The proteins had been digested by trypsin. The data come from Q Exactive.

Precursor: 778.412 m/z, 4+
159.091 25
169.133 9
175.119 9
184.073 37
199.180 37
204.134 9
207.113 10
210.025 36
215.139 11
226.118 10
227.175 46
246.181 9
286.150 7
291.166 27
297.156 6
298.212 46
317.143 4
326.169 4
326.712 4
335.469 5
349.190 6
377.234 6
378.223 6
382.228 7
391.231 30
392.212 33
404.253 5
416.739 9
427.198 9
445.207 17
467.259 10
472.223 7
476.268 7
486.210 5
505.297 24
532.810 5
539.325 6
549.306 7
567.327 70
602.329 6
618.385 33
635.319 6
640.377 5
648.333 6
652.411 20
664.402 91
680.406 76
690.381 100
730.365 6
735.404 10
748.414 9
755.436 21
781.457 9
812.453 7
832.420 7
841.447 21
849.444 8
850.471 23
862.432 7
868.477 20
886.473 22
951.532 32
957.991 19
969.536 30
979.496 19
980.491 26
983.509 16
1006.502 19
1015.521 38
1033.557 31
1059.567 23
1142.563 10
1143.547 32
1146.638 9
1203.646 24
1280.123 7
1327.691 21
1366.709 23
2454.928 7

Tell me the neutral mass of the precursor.
3109.619 Da, which is the difference m/z − 1.00728 multiplied by 4.

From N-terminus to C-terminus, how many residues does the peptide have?
Its length is 28 residues.

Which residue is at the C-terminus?
K, that is, lysine.

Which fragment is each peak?
int LI-CO at 199.18; y2 at 204.13; int IT at 215.14; int LI at 227.18; b2 at 286.15; y3 at 291.17; y7²⁺ at 378.22; b7-H2O²⁺ at 382.23; b7²⁺ at 391.23; y4 at 392.21; b9-H2O²⁺ at 476.27; y5 at 505.30; b10-H2O²⁺ at 532.81; a5 at 539.33; b5-H2O at 549.31; b5 at 567.33; y11²⁺ at 602.33; y6 at 618.39; a6 at 652.41; b6 at 680.41; y7 at 755.44; b7 at 781.46; y15-NH3²⁺ at 832.42; b8-H2O at 850.47; b8 at 868.48; y8 at 886.47; b9-H2O at 951.53; y17²⁺ at 957.99; b9 at 969.54; y18-NH3²⁺ at 1006.50; y9-H2O at 1015.52; y9 at 1033.56; y10 at 1146.64; y11 at 1203.65; y12 at 1366.71

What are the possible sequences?
1. ERLPAITSTLNSFADKYGIFMHLITSGK (confident)

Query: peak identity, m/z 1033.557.
The signal at m/z 1033.557 corresponds to y9, namely the last 9 residues (FMHLITSGK), charge 1+.

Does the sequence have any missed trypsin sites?
2, namely after R2 and K16.

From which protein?
Apolipoprotein B-100 isoform X1 (apobb.1, A0A1S3M8X5), residues 3522 to 3549 (not unique: other genes encoding it, 1).